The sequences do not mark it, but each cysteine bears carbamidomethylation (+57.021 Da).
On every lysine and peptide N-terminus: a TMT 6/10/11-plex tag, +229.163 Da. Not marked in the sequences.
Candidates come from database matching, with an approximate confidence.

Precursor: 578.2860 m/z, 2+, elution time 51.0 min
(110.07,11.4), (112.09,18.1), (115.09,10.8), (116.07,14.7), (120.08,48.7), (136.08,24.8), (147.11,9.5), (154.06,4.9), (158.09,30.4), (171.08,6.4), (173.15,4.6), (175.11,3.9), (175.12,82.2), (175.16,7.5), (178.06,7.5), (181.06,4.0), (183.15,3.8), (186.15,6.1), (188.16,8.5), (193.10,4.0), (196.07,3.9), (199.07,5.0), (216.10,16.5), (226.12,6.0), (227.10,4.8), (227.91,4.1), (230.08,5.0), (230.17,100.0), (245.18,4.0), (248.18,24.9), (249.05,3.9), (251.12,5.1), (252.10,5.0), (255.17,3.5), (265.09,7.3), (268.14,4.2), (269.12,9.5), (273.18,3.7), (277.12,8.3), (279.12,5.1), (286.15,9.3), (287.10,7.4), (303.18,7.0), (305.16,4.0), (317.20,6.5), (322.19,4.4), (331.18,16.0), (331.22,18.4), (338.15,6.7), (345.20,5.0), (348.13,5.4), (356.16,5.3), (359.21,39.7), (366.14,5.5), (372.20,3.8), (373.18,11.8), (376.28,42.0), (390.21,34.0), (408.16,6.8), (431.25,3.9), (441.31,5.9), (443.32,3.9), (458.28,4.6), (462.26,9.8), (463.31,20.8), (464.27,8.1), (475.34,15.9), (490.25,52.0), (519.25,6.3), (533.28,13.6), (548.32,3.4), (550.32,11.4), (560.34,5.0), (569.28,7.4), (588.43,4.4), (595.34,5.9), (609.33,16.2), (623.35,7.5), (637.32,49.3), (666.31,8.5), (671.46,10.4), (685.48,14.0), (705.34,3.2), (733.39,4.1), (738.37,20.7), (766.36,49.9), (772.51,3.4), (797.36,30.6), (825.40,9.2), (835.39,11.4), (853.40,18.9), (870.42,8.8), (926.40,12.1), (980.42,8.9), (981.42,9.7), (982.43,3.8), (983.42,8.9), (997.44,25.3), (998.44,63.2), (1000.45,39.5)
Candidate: EMFESQR, probability 99%
Monoisotopic mass: 1154.5593 Da
Error: -1.6 ppm
Share of listed intensity explained: 49%
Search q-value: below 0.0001
Protein match: Forkhead box protein C1 (FOXC1, Q12948)
Residues: 509-515
Order taken from the database: none
Explained peaks:
m/z 112.09: immonium R-17
m/z 120.08: immonium F
m/z 158.09: y1-17
m/z 175.12: y1
m/z 230.17: whole tag
m/z 286.15: y2-17
m/z 303.18: y2
m/z 331.22: a1
m/z 359.21: b1
m/z 372.20: y3-18
m/z 373.18: y3-17
m/z 390.21: y3
m/z 408.16: int. MFE
m/z 462.26: a2
m/z 490.25: b2
m/z 519.25: y4
m/z 569.28: prec-18^2+
m/z 609.33: a3
m/z 637.32: b3
m/z 738.37: a4
m/z 766.36: b4
m/z 797.36: y6
m/z 825.40: a5
m/z 835.39: b5-18
m/z 853.40: b5

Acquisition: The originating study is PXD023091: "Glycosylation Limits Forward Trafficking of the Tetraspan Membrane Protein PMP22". Sampled organism(s): Homo sapiens. The study asks how N-glycosylation and ER quality control factors limit plasma membrane trafficking of PMP22 and its Charcot-Marie-Tooth disease variants. Myc-tagged wild type, glycosylation-deficient N41Q and unstable L16P PMP22 were expressed in HEK293 cells and co-immunoprecipitated with anti-myc beads; interacting proteins were quantified by TMT 6-plex against mock (untagged) controls. Cleavage enzyme: trypsin. Fragmentation was done with HCD.